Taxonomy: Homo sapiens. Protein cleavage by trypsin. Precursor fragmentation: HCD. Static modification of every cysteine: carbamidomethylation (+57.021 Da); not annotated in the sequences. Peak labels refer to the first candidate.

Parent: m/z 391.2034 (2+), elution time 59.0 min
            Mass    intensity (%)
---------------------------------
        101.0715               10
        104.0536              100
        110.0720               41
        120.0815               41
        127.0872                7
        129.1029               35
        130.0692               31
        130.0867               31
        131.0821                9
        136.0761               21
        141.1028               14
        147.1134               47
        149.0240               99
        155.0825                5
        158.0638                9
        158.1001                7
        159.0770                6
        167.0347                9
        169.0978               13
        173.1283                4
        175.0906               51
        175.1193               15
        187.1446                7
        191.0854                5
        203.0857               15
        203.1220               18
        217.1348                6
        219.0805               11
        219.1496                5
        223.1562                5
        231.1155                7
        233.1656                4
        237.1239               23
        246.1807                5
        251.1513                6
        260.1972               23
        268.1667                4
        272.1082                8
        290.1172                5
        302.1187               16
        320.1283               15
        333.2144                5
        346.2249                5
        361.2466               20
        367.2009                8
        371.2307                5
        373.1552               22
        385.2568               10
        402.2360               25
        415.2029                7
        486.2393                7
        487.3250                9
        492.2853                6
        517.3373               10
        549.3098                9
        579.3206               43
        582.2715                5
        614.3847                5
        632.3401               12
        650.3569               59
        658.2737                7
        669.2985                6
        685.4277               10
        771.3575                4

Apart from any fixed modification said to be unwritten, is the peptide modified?
None to report.

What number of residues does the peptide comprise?
The peptide is 7 residues long.

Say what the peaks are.
147.1134 → y1 +K
260.1972 → y2 +I
361.2466 → y3 +T
492.2853 → y4 +M
579.3206 → y5 +S
650.3569 → y6 +A
203.0857 → b2 +MA
290.1172 → b3 +S
129.1029 → y1-H2O
130.0867 → y1-NH3
632.3401 → y6-H2O
272.1082 → b3-H2O
175.0906 → a2
302.1187 → int. SMT-H2O
320.1283 → int. SMT
104.0536 → M immonium

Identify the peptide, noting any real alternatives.
MASMTIK
Confidence: high, 99%
Alternatives: none

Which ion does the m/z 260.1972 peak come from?
m/z 260.1972 is labelled y2, which refers to the last 2 residues (IK), charge 1+.